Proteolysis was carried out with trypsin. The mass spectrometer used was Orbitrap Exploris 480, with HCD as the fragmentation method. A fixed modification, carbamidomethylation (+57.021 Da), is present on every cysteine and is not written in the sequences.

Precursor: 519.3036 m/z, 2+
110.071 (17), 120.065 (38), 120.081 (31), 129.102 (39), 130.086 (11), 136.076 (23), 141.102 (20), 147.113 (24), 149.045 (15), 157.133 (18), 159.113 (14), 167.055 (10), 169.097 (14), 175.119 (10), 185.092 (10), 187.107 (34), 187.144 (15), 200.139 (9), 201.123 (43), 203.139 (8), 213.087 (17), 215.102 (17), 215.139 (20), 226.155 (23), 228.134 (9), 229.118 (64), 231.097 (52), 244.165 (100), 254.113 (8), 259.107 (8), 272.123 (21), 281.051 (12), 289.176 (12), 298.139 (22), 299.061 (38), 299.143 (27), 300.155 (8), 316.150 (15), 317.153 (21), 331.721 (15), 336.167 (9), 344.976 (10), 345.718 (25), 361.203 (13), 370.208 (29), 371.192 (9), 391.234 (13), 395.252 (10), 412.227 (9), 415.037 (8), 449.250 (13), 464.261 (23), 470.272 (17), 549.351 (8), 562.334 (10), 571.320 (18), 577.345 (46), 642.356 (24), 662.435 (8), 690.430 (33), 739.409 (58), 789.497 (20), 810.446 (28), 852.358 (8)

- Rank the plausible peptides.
  - KPTHIIVET (confidence 0.98)

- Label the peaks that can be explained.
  {"y2-H2O": 231.097, "b5": 577.345, "y1": 120.065, "b6": 690.430, "b6²⁺": 345.718, "b4": 464.261, "b2": 226.155, "b7": 789.497, "imm(H)": 110.071, "int(PTHI)": 449.250, "b5²⁺": 289.176, "int(PTHII)": 562.334, "b7²⁺": 395.252, "int(PTH)": 336.167, "a6": 662.435, "a5": 549.351}

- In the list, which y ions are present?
  y1.